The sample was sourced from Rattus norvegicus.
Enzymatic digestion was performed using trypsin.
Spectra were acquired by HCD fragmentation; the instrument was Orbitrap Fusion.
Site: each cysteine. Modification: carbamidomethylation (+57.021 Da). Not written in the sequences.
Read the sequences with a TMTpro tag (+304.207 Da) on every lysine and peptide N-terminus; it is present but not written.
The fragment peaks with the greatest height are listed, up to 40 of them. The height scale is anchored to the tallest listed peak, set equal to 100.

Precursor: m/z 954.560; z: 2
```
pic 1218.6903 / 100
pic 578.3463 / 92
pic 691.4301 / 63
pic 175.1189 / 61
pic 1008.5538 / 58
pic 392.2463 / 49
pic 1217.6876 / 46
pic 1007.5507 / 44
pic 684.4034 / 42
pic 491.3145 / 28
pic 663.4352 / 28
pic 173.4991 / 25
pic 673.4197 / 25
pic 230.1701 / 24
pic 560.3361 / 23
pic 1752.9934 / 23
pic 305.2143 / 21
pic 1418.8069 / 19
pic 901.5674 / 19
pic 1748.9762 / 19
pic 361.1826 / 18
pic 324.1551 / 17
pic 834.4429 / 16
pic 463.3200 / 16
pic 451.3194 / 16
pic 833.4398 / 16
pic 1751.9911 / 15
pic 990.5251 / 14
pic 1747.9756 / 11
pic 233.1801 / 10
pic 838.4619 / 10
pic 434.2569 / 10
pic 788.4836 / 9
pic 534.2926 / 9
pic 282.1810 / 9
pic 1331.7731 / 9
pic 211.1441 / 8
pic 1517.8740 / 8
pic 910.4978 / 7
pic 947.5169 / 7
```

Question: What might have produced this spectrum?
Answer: SVSIPIPPEPLALDR - 0.99

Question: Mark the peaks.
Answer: 578.3463 = b3 | 691.4301 = b4 | 175.1189 = y1 | 392.2463 = b1 | 1217.6876 = y11 | 1007.5507 = y9 | 684.4034 = y6 | 491.3145 = b2 | 663.4352 = a4 | 673.4197 = b4-H2O | 560.3361 = b3-H2O | 305.2143 = cleaved tag | 901.5674 = b6 | 324.1551 = internal PPE | 463.3200 = a2 | 990.5251 = y9-NH3 | 788.4836 = b5 | 534.2926 = internal PIPPE | 282.1810 = internal PLA | 211.1441 = internal IP | 910.4978 = y8

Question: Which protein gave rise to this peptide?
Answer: Protein piccolo (Pclo, Q9JKS6), residues 2642 to 2656.

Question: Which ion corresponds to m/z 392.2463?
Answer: Identity of m/z 392.2463: b1 - the first residue (S), charge 1+.